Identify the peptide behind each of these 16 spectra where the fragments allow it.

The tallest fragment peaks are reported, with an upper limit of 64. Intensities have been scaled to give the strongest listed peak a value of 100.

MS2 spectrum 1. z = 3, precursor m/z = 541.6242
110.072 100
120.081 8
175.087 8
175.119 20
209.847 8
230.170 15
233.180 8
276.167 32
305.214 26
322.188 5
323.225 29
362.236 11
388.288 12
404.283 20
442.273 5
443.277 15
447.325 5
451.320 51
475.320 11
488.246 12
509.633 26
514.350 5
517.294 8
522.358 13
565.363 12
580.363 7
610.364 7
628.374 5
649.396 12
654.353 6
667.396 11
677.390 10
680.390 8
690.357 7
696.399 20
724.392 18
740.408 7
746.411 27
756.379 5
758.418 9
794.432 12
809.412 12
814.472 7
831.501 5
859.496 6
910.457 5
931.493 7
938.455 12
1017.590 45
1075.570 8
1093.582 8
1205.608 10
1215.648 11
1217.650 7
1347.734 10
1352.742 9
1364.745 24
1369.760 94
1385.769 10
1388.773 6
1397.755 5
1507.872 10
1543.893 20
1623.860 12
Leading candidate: unknown

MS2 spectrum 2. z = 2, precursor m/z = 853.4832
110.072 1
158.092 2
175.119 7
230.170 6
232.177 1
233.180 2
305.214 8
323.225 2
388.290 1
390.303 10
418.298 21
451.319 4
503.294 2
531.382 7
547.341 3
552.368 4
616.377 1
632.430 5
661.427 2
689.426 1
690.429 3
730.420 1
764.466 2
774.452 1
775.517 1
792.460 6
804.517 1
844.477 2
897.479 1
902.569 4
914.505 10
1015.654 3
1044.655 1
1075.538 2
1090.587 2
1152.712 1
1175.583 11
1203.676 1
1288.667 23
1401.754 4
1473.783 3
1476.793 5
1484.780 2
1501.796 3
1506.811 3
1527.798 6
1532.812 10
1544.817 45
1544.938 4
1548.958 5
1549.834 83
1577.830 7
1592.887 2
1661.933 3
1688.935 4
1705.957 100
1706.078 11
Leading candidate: unknown

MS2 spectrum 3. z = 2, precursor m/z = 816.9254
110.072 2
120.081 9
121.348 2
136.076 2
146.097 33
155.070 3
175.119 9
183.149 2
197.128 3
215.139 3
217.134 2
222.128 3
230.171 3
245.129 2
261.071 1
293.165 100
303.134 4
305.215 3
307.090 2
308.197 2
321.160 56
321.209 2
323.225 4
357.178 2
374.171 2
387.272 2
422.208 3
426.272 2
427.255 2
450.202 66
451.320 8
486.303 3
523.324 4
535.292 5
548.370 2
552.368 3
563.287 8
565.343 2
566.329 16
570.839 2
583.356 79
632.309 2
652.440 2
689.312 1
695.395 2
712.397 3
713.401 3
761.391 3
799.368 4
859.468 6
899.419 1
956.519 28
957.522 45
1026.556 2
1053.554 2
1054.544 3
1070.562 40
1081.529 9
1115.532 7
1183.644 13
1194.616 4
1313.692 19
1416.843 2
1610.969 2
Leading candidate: no peptide assigned

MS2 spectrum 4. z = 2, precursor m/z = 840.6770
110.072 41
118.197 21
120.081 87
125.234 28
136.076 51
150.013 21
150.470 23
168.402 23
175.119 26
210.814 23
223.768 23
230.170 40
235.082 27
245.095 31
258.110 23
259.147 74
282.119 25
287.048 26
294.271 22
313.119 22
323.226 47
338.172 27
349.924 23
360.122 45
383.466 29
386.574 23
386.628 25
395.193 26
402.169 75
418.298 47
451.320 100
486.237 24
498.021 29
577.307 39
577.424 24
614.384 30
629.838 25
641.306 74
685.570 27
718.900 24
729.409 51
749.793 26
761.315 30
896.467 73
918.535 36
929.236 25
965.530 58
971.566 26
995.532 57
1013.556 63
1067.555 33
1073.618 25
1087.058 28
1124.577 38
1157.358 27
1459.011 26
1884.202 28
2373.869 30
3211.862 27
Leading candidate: no confident match

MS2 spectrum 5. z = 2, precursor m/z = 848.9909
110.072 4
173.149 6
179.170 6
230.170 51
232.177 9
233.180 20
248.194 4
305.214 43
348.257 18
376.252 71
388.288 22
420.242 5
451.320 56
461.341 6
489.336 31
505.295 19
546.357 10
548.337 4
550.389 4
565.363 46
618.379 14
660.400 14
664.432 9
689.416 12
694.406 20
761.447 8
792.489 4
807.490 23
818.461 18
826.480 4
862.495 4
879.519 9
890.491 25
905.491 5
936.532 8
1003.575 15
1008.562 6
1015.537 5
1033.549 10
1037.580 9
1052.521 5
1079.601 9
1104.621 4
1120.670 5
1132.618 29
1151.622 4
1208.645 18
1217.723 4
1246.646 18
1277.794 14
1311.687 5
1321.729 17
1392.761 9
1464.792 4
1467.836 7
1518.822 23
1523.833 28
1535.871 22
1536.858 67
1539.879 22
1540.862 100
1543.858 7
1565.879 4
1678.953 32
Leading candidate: [TMTpro]-AIGNTELENK[TMTpro] [0.99]
PTMs: a TMTpro tag on the N-terminus and a TMTpro tag on K10 | Backbone bonds with an ion: 9 of 9 | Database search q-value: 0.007 | Protein: Exosome RNA helicase MTR4 (MTREX, A0A9F2N5P0) | Residues whose order the peaks leave open: none
Identified fragments: whole tag = 305.214 | a1 = 348.257 | b1 = 376.252 | y1 = 451.320 | a2 = 461.341 | b2 = 489.336 | b3 = 546.357 | y2-NH3 = 548.337 | y2 = 565.363 | b4 = 660.400 | y3 = 694.406 | b5 = 761.447 | y4 = 807.490 | a6 = 862.495 | b6 = 890.491 | y5 = 936.532 | b7 = 1003.575 | y6 = 1037.580 | a8 = 1104.621 | b8 = 1132.618 | y7 = 1151.622 | y8 = 1208.645 | y9 = 1321.729

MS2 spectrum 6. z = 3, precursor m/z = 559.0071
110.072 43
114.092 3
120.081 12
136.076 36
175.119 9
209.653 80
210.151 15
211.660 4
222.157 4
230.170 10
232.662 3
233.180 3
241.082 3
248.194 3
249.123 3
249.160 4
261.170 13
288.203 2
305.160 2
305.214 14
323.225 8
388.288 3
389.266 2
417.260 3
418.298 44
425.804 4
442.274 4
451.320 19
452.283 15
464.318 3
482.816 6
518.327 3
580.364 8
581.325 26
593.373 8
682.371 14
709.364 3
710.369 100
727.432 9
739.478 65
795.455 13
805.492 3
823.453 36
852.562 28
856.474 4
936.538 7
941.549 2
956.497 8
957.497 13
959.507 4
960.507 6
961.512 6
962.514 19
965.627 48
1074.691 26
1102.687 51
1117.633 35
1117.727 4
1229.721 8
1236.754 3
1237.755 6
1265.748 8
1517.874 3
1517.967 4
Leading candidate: unassigned

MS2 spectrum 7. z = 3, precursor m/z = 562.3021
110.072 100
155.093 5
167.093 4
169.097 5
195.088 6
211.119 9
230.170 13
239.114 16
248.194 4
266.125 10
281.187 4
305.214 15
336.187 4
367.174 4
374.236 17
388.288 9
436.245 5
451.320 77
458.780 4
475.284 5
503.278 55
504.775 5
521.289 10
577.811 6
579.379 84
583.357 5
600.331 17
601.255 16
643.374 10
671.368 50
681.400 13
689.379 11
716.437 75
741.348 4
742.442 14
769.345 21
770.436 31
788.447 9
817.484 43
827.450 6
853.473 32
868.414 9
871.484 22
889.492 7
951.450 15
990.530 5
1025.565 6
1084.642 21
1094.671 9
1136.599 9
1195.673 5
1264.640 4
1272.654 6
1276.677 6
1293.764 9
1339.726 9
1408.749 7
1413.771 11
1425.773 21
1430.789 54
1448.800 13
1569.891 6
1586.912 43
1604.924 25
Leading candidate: unassigned

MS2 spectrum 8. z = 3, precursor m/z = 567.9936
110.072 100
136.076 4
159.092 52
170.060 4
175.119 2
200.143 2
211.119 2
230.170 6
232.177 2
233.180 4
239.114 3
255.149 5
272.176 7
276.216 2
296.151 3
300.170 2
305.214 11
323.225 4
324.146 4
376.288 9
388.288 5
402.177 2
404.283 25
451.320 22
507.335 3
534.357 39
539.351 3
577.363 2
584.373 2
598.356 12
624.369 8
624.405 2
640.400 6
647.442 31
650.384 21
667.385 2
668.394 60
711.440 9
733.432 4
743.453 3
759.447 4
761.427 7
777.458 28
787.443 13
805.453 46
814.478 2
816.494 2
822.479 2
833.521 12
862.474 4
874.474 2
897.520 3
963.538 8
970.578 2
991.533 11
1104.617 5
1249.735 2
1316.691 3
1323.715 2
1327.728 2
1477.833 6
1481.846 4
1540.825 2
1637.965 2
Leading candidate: [TMTpro]-VYTHWLM[Oxidation]K[TMTpro] [0.90]
PTMs: a TMTpro tag on the N-terminus, oxidation on M7 and a TMTpro tag on K8 | Backbone bonds with an ion: 6 of 7 | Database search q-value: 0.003 | Protein: Thymocyte nuclear protein 1 (THYN1, A0A9F5N051) | Residues whose order the peaks leave open: Y2-T3
Identified fragments: immonium H = 110.072 | immonium Y = 136.076 | immonium W = 159.092 | internal TH-CO = 211.119 | internal TH = 239.114 | internal WL-CO = 272.176 | internal HW-CO = 296.151 | internal WL = 300.170 | whole tag = 305.214 | internal HW = 324.146 | a1 = 376.288 | internal YTH = 402.177 | b1 = 404.283 | y1 = 451.320 | y2-CH4SO = 534.357 | a2 = 539.351 | y2 = 598.356 | a3 = 640.400 | y3-CH4SO = 647.442 | b3-H2O = 650.384 | b3 = 668.394 | y3 = 711.440 | a4 = 777.458 | b4-H2O = 787.443 | b4 = 805.453 | y4-CH4SO = 833.521 | y4 = 897.520 | a5 = 963.538 | y5-CH4SO = 970.578 | b5 = 991.533 | b6 = 1104.617

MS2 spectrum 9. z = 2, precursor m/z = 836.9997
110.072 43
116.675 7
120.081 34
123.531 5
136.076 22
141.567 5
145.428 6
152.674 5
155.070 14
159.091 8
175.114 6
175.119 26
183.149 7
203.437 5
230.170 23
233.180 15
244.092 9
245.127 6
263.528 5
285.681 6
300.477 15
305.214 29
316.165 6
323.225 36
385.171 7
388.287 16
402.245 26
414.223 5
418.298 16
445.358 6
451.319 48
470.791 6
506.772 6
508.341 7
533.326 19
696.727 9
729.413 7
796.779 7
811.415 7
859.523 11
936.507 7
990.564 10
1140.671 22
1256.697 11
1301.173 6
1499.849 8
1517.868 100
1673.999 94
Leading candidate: no confident match

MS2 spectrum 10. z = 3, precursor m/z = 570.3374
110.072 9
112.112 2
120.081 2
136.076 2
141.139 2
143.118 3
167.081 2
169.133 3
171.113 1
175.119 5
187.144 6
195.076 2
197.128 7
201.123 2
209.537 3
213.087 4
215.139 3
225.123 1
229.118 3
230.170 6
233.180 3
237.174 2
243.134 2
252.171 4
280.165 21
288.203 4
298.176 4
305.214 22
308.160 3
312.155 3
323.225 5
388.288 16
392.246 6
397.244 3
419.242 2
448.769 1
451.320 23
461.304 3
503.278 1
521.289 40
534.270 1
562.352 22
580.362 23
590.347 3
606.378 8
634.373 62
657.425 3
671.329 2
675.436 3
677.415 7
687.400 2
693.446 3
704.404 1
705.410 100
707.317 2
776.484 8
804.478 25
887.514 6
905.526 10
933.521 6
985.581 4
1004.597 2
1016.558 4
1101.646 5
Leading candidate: unassigned

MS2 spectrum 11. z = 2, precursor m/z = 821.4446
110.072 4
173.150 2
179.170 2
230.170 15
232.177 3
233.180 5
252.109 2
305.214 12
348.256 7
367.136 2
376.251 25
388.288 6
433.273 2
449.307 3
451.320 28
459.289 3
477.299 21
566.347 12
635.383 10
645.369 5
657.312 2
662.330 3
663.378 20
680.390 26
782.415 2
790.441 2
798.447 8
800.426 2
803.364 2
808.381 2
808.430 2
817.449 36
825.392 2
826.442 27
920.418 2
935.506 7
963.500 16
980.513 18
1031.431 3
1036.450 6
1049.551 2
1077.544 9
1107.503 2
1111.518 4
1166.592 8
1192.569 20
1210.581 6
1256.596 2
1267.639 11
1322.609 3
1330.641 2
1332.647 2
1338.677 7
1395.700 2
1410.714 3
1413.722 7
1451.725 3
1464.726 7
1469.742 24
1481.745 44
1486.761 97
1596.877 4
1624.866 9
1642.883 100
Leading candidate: unidentified

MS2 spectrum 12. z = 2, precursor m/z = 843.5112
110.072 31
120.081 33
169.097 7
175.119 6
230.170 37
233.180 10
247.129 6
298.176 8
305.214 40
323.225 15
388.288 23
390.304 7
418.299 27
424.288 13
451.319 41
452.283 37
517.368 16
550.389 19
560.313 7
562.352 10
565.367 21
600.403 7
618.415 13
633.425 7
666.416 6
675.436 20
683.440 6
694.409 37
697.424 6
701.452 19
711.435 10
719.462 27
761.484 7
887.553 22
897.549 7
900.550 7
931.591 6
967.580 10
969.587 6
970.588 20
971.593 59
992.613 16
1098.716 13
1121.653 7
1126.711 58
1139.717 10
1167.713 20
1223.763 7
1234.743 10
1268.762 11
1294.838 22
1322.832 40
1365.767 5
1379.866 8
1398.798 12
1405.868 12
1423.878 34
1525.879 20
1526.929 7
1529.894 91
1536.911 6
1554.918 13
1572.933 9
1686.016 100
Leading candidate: unknown

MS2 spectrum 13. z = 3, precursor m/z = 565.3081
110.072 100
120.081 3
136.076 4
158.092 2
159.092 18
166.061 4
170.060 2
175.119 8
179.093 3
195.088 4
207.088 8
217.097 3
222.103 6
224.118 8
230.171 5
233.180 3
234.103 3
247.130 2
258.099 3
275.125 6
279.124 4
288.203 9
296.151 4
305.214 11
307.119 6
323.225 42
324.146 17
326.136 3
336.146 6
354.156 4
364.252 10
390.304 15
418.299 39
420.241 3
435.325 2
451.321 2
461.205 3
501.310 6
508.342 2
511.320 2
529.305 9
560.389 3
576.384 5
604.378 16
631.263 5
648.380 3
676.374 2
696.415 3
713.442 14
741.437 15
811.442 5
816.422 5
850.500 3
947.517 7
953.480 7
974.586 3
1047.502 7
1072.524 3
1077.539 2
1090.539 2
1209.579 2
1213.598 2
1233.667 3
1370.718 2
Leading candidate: unidentified

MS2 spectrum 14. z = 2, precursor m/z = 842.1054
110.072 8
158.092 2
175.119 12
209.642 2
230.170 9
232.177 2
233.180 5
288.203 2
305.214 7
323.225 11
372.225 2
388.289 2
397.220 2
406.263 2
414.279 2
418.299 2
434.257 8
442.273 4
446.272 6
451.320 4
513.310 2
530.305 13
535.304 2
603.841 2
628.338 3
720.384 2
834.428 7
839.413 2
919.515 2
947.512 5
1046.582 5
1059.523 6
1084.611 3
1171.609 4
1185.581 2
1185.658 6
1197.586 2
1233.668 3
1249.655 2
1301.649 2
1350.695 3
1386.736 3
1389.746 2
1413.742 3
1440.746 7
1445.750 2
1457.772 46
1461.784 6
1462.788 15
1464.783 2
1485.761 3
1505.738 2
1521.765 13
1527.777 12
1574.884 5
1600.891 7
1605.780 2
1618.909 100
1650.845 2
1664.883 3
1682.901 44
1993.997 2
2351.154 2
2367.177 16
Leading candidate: no reliable match

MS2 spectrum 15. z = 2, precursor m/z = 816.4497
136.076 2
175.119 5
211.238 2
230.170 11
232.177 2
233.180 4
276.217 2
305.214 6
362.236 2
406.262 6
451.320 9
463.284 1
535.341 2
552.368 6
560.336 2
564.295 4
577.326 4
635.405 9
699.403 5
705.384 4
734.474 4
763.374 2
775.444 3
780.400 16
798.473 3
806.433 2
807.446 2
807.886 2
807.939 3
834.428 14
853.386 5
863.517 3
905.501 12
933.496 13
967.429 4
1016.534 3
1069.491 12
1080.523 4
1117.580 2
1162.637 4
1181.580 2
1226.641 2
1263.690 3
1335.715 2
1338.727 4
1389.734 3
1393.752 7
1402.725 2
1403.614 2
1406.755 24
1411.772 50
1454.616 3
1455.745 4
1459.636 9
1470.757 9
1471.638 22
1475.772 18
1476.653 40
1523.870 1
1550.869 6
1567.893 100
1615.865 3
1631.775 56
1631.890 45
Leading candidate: [TMTpro]-TGSC[Carbamidomethyl]LQETK[TMTpro] [0.30]
Identified fragments: whole tag = 305.214 | b1 = 406.262 | y1 = 451.320 | b2 = 463.284 | y2-NH3 = 535.341 | y2 = 552.368 | precursor-H2O++ = 807.446 | precursor-NH3++ = 807.939 | b7 = 1080.523 | b8 = 1181.580 | y8 = 1226.641 | precursor = 1631.890

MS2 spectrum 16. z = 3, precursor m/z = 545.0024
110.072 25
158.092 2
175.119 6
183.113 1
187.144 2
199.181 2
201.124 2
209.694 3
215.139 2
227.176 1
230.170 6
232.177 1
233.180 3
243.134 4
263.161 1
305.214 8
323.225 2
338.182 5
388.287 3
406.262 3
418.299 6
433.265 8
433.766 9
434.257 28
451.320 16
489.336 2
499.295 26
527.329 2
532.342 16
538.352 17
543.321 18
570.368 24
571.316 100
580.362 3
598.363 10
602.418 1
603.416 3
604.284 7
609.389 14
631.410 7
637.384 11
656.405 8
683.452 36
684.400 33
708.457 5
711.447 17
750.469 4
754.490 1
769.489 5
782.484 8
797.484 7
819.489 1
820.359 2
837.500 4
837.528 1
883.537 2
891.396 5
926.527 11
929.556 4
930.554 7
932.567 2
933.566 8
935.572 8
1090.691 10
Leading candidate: no confident match

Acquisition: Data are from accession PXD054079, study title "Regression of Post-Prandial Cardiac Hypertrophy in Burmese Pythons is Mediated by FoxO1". The specimen is from Python bivittatus. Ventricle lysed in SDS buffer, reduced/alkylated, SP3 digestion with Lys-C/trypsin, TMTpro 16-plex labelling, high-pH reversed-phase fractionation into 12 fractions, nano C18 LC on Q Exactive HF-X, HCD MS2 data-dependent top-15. Cleavage enzyme: trypsin. The instrument used was Q Exactive HF-X. The software merged each recognised isotope cluster into one peak at charge 1.